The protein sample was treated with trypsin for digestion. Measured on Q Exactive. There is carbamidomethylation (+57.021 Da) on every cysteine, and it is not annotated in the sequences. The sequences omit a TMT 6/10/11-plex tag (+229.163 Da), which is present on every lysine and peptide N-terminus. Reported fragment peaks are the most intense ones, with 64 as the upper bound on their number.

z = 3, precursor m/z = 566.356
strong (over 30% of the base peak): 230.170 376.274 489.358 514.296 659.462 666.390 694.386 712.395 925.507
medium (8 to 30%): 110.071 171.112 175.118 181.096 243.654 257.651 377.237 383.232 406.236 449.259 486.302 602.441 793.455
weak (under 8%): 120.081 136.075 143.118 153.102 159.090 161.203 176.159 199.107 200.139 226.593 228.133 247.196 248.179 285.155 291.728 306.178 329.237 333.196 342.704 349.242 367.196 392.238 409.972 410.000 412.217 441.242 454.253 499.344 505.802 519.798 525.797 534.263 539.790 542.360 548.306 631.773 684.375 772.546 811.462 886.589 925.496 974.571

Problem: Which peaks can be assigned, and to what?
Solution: 376.274 = y1 | 489.358 = y2 | 602.441 = y3 | 659.462 = y4 | 772.546 = y5 | 886.589 = y6 | 377.237 = b1 | 514.296 = b2 | 257.651 = b2 2+ | 306.178 = b3 2+ | 712.395 = b4 | 811.462 = b5 | 406.236 = b5 2+ | 925.507 = b6 | 519.798 = b7 2+ | 548.306 = b8 2+ | 694.386 = b4-H2O | 793.455 = b5-H2O | 454.253 = b6-H2O 2+ | 539.790 = b8-NH3 2+ | 349.242 = a1 | 486.302 = a2 | 143.118 = int. LG-CO | 171.112 = int. LG | 181.096 = int. PT-H2O | 199.107 = int. PT | 200.139 = int. NL-CO | 228.133 = int. NL | 285.155 = int. NLG | 412.217 = int. PTVN | 110.071 = imm H | 120.081 = imm F | 230.170 = intact tag

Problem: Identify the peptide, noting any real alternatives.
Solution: FHPTVNLGILK
Assignment confidence: 0.99

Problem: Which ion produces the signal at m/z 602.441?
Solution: The ion observed at m/z 602.441 is y3. It represents the last 3 residues (ILK), charge 1+.